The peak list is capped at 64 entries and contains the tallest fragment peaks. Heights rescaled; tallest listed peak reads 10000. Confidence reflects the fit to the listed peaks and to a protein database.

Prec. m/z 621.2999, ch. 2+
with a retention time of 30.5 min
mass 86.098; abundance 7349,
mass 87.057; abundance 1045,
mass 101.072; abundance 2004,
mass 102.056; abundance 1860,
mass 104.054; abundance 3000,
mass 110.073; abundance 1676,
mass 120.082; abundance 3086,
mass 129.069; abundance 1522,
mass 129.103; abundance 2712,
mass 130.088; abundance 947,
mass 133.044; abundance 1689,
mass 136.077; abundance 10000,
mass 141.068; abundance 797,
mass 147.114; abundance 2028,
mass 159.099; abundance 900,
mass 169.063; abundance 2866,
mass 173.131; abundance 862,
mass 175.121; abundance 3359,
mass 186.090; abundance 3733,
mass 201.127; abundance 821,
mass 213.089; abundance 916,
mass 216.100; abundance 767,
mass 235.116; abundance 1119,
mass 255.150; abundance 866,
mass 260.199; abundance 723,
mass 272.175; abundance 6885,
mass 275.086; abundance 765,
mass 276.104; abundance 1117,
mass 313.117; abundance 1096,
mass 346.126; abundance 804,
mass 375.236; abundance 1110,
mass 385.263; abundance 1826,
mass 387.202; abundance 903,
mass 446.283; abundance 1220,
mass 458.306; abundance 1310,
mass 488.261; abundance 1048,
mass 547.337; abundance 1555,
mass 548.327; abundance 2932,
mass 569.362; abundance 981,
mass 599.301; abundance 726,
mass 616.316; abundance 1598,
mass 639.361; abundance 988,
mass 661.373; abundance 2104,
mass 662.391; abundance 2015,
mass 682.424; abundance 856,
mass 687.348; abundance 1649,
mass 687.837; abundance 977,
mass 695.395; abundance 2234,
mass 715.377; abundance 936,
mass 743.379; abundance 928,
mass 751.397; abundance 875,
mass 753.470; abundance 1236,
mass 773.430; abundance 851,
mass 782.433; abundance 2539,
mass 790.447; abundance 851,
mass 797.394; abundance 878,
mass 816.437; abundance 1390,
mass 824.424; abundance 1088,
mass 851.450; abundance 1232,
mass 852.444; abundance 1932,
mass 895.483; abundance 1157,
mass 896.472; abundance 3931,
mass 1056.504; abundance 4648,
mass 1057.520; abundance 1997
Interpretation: GQC[Carbamidomethyl]NSFYIPR (confidence 99%)
Modified residues: carbamidomethylation on C3 | Error: +15.6 ppm | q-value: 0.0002 | Measured neutral mass: 1240.585 Da
Peak labels: 86.098 [imm(L/I)] | 87.057 [imm(N)] | 101.072 [imm(Q)] | 120.082 [imm(F)] | 133.044 [imm(C(cam))] | 136.077 [imm(Y)] | 169.063 [b2-NH3] | 175.121 [y1] | 186.090 [b2] | 255.150 [y2-NH3] | 272.175 [y2] | 275.086 [int C[Carbamidomethyl]N] | 346.126 [b3] | 385.263 [y3] | 548.327 [y4] | 695.395 [y5] | 782.433 [y6] | 896.472 [y7] | 1056.504 [y8]

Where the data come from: This one is from Homo sapiens. Sample details: strain: HK-2; material: cells; treatment: sodium oxalate. The protein sample was treated with trypsin for digestion. MS2 spectra: HCD, acquired on Q Exactive.